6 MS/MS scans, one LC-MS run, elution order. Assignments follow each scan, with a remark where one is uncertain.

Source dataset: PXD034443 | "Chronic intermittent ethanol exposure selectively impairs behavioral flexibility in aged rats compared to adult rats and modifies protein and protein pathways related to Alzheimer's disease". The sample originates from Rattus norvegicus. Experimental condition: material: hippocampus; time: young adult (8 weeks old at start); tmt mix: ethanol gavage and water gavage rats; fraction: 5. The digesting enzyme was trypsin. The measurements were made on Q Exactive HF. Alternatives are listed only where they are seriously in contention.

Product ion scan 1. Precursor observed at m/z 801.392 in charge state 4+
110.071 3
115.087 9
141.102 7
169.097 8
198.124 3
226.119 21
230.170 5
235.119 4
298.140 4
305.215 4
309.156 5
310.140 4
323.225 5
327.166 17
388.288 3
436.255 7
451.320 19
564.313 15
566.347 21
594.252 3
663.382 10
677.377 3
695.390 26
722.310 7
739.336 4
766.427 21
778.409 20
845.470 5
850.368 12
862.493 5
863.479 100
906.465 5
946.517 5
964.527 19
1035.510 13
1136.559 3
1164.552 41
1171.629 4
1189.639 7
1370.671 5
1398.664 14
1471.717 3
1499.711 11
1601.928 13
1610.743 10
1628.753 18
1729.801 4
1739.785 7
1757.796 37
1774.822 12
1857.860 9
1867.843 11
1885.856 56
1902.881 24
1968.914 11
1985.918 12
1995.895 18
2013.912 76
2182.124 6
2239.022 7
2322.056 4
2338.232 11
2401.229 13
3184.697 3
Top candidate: (+304.21)-MQVDQEEPHTEEQQPQTPAEN(+0.98)K(+304.21) (high, 99%)
What each peak is:
mz,ion
110.071,imm H
141.102,int PA-CO
169.097,int PA
198.124,int QP-CO
226.119,int QP
235.119,int PH
298.140,int PAE
305.215,whole tag
309.156,int PQT-H2O
327.166,int PQT
436.255,b1
451.320,y1
564.313,b2
566.347,y2
594.252,int PHTEE
663.382,b3
677.377,y3-H2O
695.390,y3
722.310,int PHTEEQ
766.427,y4
778.409,b4
845.470,y5-H2O
863.479,y5
906.465,b5
946.517,y6-H2O
964.527,y6
1035.510,b6
1136.559,a7
1164.552,b7
1171.629,y8-H2O
1189.639,y8
1370.671,a9
1398.664,b9
1471.717,a10
1499.711,b10
1610.743,b11-H2O
1628.753,b11
1729.801,a12
1739.785,b12-H2O
1757.796,b12
1857.860,a13
1867.843,b13-H2O
1885.856,b13
1985.918,a14
1995.895,b14-H2O
2013.912,b14
2239.022,b16
2322.056,b17-H2O

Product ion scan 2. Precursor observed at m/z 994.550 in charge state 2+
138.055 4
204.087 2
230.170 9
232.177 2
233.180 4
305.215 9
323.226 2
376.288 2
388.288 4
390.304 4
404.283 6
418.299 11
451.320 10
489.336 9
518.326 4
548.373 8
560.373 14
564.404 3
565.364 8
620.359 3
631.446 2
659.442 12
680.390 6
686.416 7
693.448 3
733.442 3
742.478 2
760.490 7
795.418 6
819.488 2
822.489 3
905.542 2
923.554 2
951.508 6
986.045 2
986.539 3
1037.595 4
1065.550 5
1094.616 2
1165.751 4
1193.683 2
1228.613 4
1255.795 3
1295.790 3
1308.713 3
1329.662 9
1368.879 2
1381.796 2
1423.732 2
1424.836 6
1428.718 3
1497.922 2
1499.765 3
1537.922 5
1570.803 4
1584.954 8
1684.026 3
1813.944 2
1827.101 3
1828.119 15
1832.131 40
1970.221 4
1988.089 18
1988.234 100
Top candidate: (+304.21)-LAAVTYNGVDN(+0.98)NK(+304.21) (high, 99%)
What each peak is:
mz,ion
305.215,whole tag
390.304,a1
418.299,b1
451.320,y1
489.336,b2
560.373,b3
565.364,y2
631.446,a4
659.442,b4
680.390,y3
742.478,b5-H2O
760.490,b5
795.418,y4
905.542,b6-H2O
923.554,b6
951.508,y6
986.045,parent-NH3++
986.539,parent-NH3++ isotope
1037.595,b7
1065.550,y7
1094.616,b8
1193.683,b9
1228.613,y8
1308.713,b10
1329.662,y9
1423.732,b11
1428.718,y10
1499.765,y11
1570.803,y12
1988.089,parent

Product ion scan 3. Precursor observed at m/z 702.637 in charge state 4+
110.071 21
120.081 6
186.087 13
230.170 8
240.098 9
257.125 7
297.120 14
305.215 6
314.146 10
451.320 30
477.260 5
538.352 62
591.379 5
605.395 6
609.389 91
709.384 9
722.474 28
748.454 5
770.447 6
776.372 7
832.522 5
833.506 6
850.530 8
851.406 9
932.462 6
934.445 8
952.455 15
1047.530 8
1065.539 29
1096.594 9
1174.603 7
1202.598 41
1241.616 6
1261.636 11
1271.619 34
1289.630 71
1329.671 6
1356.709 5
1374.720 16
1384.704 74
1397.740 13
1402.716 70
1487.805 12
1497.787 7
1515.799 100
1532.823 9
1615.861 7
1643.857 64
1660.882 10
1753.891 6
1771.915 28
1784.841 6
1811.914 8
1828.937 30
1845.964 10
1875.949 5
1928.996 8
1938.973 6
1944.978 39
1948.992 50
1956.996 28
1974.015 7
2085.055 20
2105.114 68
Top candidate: (+304.21)-GDTSGETLHSLIQQGQQIASK(+304.21) isolated at M+1 (high, 99%)
What each peak is:
mz,ion
110.071,imm H
186.087,int QG
257.125,int QQ
305.215,whole tag
314.146,int QQG
451.320,y1
477.260,b2
538.352,y2
591.379,y3-H2O
609.389,y3
722.474,y4
832.522,y5-H2O
833.506,y5-NH3
850.530,y5
851.406,b6
934.445,b7-H2O
952.455,b7
1047.530,b8-H2O
1065.539,b8
1174.603,a9
1202.598,b9
1261.636,a10
1271.619,b10-H2O
1289.630,b10
1374.720,a11
1384.704,b11-H2O
1402.716,b11
1487.805,a12
1497.787,b12-H2O
1515.799,b12
1615.861,a13
1643.857,b13
1753.891,b14-H2O
1771.915,b14
1811.914,b15-NH3
1828.937,b15
1928.996,a16
1938.973,b16-H2O
1956.996,b16
2085.055,b17

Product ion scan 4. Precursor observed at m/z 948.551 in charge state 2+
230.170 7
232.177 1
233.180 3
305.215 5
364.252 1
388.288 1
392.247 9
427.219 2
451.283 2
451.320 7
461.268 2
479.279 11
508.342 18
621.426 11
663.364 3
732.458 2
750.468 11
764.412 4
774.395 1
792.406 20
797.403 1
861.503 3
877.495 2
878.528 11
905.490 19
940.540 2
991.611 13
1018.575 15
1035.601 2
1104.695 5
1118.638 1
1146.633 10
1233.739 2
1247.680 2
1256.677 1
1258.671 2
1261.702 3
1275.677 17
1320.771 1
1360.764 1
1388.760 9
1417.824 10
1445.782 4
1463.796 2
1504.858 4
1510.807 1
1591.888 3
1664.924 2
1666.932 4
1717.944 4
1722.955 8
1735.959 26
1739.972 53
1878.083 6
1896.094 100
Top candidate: (+304.21)-SSPSEILQELGK(+304.21) (high, 99%)
What each peak is:
mz,ion
305.215,whole tag
364.252,a1
392.247,b1
427.219,int PSEI
451.283,a2
451.320,y1
461.268,b2-H2O
479.279,b2
508.342,y2
621.426,y3
663.364,b4
732.458,y4-H2O
750.468,y4
764.412,a5
774.395,b5-H2O
792.406,b5
861.503,y5-NH3
877.495,a6
878.528,y5
905.490,b6
991.611,y6
1018.575,b7
1104.695,y7
1118.638,a8
1146.633,b8
1233.739,y8
1247.680,a9
1275.677,b9
1320.771,y9
1360.764,a10
1388.760,b10
1417.824,y10
1445.782,b11
1504.858,y11
1896.094,parent

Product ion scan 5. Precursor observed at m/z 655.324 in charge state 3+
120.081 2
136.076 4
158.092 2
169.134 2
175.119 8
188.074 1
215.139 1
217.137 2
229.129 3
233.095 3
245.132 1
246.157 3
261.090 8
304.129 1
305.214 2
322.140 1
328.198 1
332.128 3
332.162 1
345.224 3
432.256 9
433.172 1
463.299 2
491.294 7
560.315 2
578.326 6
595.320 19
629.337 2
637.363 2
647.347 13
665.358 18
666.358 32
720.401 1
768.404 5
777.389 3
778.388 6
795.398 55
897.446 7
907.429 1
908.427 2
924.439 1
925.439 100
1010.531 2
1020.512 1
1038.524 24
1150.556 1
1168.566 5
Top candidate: unknown

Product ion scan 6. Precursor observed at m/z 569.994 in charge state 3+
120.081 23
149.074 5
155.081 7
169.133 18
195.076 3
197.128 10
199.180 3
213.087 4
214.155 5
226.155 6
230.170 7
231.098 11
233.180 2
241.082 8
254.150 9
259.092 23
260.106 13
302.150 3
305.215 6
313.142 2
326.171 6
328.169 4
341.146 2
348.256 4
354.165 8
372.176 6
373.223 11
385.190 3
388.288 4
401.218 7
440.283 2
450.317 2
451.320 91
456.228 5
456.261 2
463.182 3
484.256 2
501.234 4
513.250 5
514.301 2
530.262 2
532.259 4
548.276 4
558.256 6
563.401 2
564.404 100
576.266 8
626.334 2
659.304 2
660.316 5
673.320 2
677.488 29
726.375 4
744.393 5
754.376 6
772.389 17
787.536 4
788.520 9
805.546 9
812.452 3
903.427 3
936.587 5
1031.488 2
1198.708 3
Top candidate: EEIFGPVMQILK(+304.21) (high, 99%)
What each peak is:
mz,ion
120.081,imm F
155.081,int GP
169.133,int PV-CO
197.128,int PV
231.098,a2
241.082,b2-H2O
254.150,int GPV
259.092,b2
260.106,int MQ
302.150,int FGP
305.215,whole tag
328.169,int PVM
354.165,b3-H2O
372.176,b3
385.190,int GPVM
401.218,int FGPV
451.320,y1
456.228,int PVMQ
501.234,b4-H2O
548.276,a5
558.256,b5-H2O
564.404,y2
576.266,b5
673.320,b6
677.488,y3
744.393,a7
754.376,b7-H2O
772.389,b7
787.536,y4-H2O
788.520,y4-NH3
805.546,y4
903.427,b8
936.587,y5
1031.488,b9